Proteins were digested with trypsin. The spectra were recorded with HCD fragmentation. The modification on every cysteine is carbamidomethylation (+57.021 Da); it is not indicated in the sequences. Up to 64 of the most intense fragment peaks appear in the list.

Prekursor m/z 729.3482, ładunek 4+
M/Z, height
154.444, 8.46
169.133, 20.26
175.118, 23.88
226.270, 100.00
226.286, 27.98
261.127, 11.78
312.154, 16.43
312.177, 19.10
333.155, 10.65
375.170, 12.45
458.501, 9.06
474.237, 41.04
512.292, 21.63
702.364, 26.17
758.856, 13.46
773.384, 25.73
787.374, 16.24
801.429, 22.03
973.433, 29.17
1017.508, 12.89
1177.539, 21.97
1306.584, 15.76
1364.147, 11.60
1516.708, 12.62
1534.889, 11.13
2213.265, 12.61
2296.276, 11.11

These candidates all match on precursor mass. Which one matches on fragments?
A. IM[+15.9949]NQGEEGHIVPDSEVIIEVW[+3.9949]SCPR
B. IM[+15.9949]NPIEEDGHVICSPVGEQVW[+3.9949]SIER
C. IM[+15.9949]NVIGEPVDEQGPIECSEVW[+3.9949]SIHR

C
Number of matched b and y ions: 3 for A, 3 for B and 16 for C.

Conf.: 90%
Labelled peaks:
m/z 175.12: y1
m/z 312.18: y2
m/z 512.29: y4
m/z 702.36: y5
m/z 801.43: y6
m/z 1017.51: y8
m/z 1177.54: y9
m/z 1306.58: y10
m/z 1516.71: y12
m/z 758.86: y12++
m/z 787.37: y13++
m/z 973.43: y16++
m/z 261.13: b2
m/z 375.17: b3
m/z 474.24: b4
m/z 773.38: b7
m/z 312.15: PVD internal